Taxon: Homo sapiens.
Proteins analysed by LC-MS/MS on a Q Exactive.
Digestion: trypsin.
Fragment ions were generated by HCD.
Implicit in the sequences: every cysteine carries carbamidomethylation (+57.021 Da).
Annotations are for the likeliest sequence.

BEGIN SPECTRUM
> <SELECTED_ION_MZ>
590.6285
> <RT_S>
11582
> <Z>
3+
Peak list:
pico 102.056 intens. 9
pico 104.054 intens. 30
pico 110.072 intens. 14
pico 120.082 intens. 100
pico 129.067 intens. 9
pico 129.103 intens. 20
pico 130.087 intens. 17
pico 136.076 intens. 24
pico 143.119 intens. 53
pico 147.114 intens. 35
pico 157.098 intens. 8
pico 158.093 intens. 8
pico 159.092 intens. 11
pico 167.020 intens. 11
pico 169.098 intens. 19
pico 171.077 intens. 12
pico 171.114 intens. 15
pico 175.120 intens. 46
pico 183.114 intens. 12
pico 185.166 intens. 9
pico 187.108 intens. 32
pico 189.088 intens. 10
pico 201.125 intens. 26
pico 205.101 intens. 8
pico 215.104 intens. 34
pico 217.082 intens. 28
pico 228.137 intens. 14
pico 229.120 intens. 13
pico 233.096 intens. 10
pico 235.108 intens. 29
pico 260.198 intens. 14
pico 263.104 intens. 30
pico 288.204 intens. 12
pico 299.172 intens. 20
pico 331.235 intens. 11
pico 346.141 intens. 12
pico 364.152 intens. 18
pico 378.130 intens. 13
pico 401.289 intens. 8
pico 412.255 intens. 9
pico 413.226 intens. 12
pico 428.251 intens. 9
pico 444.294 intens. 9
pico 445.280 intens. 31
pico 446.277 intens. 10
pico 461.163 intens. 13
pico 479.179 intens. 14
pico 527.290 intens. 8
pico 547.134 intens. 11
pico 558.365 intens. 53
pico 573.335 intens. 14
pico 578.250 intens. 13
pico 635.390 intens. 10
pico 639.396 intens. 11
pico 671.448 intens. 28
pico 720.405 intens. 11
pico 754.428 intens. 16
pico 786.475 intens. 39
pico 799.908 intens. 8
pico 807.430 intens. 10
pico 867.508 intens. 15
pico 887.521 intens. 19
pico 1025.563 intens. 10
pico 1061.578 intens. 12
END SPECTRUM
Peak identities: 147.114 (y1); 260.198 (y2); 331.235 (y3); 445.280 (y4); 558.365 (y5); 671.448 (y6); 786.475 (y7); 887.521 (y8); 1061.578 (y10); 215.104 (b2); 578.250 (b5); 129.103 (y1-H2O); 130.087 (y1-NH3); 428.251 (y4-NH3); 187.108 (a2); 299.172 (int LNA); 346.141 (int FN[Deamidated]T-H2O); 364.152 (int FN[Deamidated]T); 378.130 (int DFN[Deamidated]); 412.255 (int LLNA); 479.179 (int DFN[Deamidated]T); 104.054 (Imm-M); 120.082 (Imm-F)
Putative peptide: VDFN[Deamidated]TMSSTDLLNALK [0.99]
Mods: deamidation on N4; Formula: C76H124N18O28S; Mass error: +4.7 ppm; Cleavages seen: 11 of 15; Order not fixed by the main ion series: V1-D2, F3-T5